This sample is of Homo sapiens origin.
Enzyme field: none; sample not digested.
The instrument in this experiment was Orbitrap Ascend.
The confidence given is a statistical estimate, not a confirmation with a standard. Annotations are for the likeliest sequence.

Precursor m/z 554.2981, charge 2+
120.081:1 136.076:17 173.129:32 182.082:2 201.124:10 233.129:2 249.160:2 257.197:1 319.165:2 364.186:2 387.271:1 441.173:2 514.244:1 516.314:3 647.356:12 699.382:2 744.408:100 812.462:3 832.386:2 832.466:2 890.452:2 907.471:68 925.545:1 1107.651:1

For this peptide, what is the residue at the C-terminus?
Valine (V).

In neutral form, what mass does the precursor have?
Computed: 1106.582 Da. Method: (m/z − 1.00728) × 2.

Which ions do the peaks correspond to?
136.076 [immonium Y], 173.129 [a(2)], 201.124 [b(2)], 364.186 [b(3)], 387.271 [y(3)], 514.244 [int(PMER)], 516.314 [y(4)], 647.356 [y(5)], 744.408 [y(6)], 890.452 [y(7)-17], 907.471 [y(7)]

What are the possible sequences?
TVYPMERLV [secure]

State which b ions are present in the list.
b2 and b3.

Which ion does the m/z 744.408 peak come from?
What appears at m/z 744.408 is y(6), namely the last 6 residues (PMERLV), charge 1+.

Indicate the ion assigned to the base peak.
The peak at m/z 744.408 belongs to y(6), i.e. the last 6 residues (PMERLV), charge 1+.

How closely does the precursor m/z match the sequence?
Taking 554.2970 as the calculated m/z, the error equals +2.0 ppm.